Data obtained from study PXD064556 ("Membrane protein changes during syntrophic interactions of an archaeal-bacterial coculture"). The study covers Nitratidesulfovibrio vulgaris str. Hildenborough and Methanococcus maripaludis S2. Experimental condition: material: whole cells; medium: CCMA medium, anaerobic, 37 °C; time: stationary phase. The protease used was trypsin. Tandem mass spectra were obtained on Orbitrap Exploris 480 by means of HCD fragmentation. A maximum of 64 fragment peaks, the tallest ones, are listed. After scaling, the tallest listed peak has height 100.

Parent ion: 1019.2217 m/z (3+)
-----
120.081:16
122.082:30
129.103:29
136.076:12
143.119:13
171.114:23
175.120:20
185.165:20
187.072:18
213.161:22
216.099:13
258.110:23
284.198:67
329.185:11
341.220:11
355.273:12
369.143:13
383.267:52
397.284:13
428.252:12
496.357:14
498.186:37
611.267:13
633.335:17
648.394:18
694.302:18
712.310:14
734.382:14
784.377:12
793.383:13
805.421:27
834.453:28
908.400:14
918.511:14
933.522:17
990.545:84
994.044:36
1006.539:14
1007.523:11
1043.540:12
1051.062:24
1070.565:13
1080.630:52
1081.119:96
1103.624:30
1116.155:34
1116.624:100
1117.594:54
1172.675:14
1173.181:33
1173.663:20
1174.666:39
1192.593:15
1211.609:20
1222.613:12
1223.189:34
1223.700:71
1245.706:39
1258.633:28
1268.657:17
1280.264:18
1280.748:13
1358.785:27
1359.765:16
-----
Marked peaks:
m/z 1223.700: y21(2+) iso1
m/z 1080.630: y18(2+)
m/z 498.186: b5
m/z 1223.189: y21(2+)
m/z 1173.181: y20(2+) iso1
m/z 175.120: y1
m/z 694.302: b7-18
m/z 120.081: imm F
m/z 1172.675: y20(2+)
m/z 712.310: b7
m/z 611.267: b6
m/z 369.143: b4
Assignment: (pyro)-QEAGEITLAPEVFEVEVRPEILHLVVR 60%; alternatively other 40%